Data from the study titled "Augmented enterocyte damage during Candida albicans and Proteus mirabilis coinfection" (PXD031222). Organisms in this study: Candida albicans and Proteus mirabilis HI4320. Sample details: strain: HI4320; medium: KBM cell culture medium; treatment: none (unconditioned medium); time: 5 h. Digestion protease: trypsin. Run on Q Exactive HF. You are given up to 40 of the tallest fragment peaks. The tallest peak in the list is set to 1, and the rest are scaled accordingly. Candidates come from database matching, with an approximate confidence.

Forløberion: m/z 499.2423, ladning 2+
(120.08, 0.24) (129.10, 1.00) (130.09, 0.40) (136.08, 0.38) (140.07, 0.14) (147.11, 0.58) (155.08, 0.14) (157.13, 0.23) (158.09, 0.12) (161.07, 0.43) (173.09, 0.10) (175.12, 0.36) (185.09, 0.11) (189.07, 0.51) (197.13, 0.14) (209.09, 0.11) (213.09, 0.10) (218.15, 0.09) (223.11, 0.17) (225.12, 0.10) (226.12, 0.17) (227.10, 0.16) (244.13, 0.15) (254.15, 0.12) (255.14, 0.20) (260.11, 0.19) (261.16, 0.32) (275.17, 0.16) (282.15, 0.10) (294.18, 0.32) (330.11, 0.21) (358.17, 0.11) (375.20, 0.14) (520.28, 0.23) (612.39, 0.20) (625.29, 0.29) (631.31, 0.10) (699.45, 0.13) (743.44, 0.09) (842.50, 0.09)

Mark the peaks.
- y(1), 147.11
- y(2), 261.16
- y(3), 375.20
- y(5), 625.29
- b(2), 189.07
- b(3), 260.11
- y(1)-H2O, 129.10
- y(1)-NH3, 130.09
- y(2)-NH3, 244.13
- y(3)-NH3, 358.17
- a(2), 161.07
- Imm-Y, 136.08

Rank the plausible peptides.
GMAISYNNK, 0.99

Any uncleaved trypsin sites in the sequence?
No, none.

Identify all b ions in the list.
b2 and b3.